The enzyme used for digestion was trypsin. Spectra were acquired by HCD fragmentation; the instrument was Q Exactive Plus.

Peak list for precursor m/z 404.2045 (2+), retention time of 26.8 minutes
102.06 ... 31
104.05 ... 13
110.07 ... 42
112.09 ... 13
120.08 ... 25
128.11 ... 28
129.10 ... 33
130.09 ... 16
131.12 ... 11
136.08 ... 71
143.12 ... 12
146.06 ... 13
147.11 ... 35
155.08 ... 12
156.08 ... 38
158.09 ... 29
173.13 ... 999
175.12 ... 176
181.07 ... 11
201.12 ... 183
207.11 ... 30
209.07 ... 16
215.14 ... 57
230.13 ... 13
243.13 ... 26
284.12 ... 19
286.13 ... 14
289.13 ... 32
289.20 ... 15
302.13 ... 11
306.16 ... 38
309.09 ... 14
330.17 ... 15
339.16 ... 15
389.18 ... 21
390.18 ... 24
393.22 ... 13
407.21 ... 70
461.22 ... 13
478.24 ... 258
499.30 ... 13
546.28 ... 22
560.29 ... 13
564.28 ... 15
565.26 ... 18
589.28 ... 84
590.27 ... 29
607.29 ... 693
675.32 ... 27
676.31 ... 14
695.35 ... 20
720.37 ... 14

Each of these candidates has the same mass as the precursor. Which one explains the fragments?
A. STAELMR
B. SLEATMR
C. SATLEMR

B, peptide SLEATMR. b and y ions matched to peaks: 3 for A, 8 for B and 3 for C.

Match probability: 99%
Fragment matches: y1 175.12; y2 306.16; y3 407.21; y4 478.24; y5 607.29; y6 720.37; b2 201.12; b3 330.17; y1-NH3 158.09; y2-NH3 289.13; y3-NH3 390.18; y4-NH3 461.22; y5-H2O 589.28; a2 173.13; LE-CO internal 215.14; LE internal 243.13; EAT-H2O internal 284.12; EAT internal 302.13; E immonium 102.06; M immonium 104.05; R-NH3 immonium 112.09